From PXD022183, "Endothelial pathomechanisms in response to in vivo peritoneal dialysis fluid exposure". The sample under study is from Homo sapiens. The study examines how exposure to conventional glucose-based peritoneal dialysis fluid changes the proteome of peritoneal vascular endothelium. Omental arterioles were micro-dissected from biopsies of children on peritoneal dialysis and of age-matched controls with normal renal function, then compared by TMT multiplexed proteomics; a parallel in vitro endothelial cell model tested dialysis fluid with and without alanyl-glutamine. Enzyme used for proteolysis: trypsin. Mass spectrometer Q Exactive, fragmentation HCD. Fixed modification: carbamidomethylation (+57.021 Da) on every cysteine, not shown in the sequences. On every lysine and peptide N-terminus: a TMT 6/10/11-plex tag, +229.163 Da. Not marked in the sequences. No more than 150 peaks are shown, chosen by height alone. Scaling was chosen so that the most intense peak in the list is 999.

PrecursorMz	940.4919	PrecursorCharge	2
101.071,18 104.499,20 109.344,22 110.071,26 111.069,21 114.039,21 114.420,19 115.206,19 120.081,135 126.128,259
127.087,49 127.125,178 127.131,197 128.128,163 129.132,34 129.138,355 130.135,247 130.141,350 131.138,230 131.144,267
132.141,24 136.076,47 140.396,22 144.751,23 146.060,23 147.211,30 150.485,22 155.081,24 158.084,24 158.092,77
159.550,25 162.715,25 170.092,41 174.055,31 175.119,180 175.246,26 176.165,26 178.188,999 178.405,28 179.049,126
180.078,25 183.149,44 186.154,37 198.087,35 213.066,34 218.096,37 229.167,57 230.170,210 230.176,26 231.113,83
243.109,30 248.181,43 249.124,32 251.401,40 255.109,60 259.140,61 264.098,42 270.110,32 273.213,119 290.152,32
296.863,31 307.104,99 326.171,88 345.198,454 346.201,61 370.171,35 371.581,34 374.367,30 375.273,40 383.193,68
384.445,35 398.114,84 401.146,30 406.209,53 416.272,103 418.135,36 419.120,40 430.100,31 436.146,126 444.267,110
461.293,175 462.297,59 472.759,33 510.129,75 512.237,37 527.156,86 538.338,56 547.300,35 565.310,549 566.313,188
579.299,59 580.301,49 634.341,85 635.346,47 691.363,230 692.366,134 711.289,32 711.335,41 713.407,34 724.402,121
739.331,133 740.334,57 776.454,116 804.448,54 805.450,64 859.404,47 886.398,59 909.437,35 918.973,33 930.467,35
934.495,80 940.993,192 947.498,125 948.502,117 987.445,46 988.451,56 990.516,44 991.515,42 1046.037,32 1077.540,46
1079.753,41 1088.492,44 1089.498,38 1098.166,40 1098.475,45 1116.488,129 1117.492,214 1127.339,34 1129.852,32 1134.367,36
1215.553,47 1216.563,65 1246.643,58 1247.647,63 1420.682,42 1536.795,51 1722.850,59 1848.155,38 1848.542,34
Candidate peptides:
1. DVW[Trp->Kynurenin]GIEGPIDAAFTR, 0.90
Modified residues: oxidation to kynurenine on W3
Elemental formula: C82[13C]4H131N20[15N]O26
Theoretical neutral mass: 1878.9679 Da
Cleavages seen: 9 of 14
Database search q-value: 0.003
Residues whose order the peaks leave open: P8-D10, A11-T14
Identified fragments: y1 175.119, y5 565.310, y9 947.498, y12 1246.643, b1 345.198, b2 444.267, b3 634.341, b4 691.363, b5 804.448, b7 990.516, y1-NH3 158.092, y2-NH3 259.140, y3-NH3 406.209, y5-H2O 547.300, y9-NH3 930.467, a2 416.272, a5 776.454, int(AAF) 290.152, int(PID) 326.171, int(GPID) 383.193, immonium F 120.081, tag ion 230.170, reporter ion 126.128, reporter ion 127.125, reporter ion 127.131, reporter ion 128.128, reporter ion 129.132, reporter ion 129.138, reporter ion 130.135, reporter ion 130.141, reporter ion 131.138, reporter ion 131.144, reporter ion M+1 132.141, b1 M+1 346.201, y5 M+1 566.313, b3 M+1 635.346, b4 M+1 692.366, y9 M+1 948.502, b7 M+1 991.515, y12 M+1 1247.647